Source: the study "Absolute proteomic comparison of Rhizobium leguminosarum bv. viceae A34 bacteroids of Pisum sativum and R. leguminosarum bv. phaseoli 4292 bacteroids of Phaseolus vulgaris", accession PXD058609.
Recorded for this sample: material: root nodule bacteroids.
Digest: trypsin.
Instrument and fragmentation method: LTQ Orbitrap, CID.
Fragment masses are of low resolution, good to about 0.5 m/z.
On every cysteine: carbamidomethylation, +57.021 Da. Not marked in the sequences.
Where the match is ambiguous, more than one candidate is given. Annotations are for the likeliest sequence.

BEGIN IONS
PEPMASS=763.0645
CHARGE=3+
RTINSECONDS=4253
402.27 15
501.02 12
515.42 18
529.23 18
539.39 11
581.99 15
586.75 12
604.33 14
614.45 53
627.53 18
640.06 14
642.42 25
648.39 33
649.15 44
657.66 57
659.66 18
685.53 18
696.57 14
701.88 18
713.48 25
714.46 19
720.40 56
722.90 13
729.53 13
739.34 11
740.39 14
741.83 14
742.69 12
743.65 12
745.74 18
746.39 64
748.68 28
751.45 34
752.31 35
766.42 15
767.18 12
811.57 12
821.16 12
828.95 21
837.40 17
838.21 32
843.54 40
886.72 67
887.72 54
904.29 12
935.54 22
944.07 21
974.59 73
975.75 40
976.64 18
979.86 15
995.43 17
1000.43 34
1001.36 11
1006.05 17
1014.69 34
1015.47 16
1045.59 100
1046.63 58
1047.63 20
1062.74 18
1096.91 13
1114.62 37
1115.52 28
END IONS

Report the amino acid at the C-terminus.
K (lysine).

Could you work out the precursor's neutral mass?
The neutral mass is 2286.172 Da, from (m/z − 1.00728) × 3.

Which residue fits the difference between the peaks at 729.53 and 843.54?
Spacing 114.01 -> asparagine (N), residue mass 114.04.

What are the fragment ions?
402.27: y(4), 515.42: y(5) +L, 614.45: y(6) +V, 729.53: y(7) +D, 843.54: y(8) +N, 974.59: y(9) +M, 1045.59: y(10) +A, 529.23: b(5), 642.42: b(6) +L, 1000.43: b(9) +DEN, 501.02: b(9)^2+, 1114.62: b(10) +N, 657.66: b(12)^2+ +KA, 722.90: b(13)^2+ +M, 837.40: b(15)^2+ +ND, 1014.69: b(19)^2+, 740.39: b(7)-NH3, 975.75: y(9) 13C, 1001.36: b(9) 13C, 1046.63: y(10) 13C, 1115.52: b(10) 13C

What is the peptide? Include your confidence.
TAREALDENNKAMNDVLAALK (prob. 0.99)

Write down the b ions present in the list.
b5, b6, b9, b10, b12, b13, b15 and b19.